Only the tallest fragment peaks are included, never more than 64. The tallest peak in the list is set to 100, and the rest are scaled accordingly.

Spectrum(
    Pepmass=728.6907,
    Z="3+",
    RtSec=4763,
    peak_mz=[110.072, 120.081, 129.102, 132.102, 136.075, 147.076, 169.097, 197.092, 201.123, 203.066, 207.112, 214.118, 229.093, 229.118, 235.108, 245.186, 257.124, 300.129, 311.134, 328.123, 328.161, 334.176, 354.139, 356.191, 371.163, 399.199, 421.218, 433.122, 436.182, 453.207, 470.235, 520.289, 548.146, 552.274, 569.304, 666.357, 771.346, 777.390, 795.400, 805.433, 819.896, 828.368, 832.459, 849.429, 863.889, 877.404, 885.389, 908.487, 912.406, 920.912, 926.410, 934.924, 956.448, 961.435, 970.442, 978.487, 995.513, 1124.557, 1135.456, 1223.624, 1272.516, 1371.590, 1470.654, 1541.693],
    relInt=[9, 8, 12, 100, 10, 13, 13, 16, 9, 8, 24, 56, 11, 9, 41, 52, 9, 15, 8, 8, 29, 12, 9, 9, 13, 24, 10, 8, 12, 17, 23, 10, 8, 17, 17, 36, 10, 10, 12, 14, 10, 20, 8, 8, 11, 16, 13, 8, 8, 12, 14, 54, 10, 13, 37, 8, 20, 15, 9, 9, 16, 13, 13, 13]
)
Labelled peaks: 132.10 [y1] | 245.19 [y2] | 214.12 [b2] | 328.16 [b3] | 399.20 [b4] | 470.24 [b5] | 569.30 [b6] | 805.43 [b8] | 819.90 [b16^2] | 877.40 [b17^2] | 934.92 [b18^2] | 970.44 [b19^2] | 197.09 [b2-NH3] | 311.13 [b3-NH3] | 453.21 [b5-NH3] | 552.27 [b6-NH3] | 926.41 [b18-NH3^2] | 961.44 [b19-H2O^2] | 201.12 [int. SL] | 203.07 [int. DS] | 229.09 [int. NN] | 257.12 [int. NAA] | 300.13 [int. NNA] | 356.19 [int. NAAV] | 433.12 [int. DSDD] | 110.07 [imm H]
Proposed peptide: VNNAAVVHGKSLMDSDDDALL
Probability correct: 99%
Molecular formula: C91H150N26O34S; Monoisotopic mass: 2183.0528 Da; Intensity explained: 55%; Cleavages seen: 11 of 20; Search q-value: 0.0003; Source protein: Short-chain dehydrogenase/reductase 3 (DHRS3, O75911); Taxon: Homo sapiens; Precursor neutral mass: 2183.050 Da

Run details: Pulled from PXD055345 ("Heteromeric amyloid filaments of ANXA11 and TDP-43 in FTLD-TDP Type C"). The biological material was derived from Homo sapiens. Recorded for this sample: material: prefrontal cortex, sarkosyl-insoluble filament extract; clinical group: FTLD-TDP type C; extract: sarkosyl-insoluble, chymotrypsin digest; fraction: 2. The sample was digested using chymotrypsin. The instrument in this experiment was Q Exactive Plus; ions were fragmented by HCD.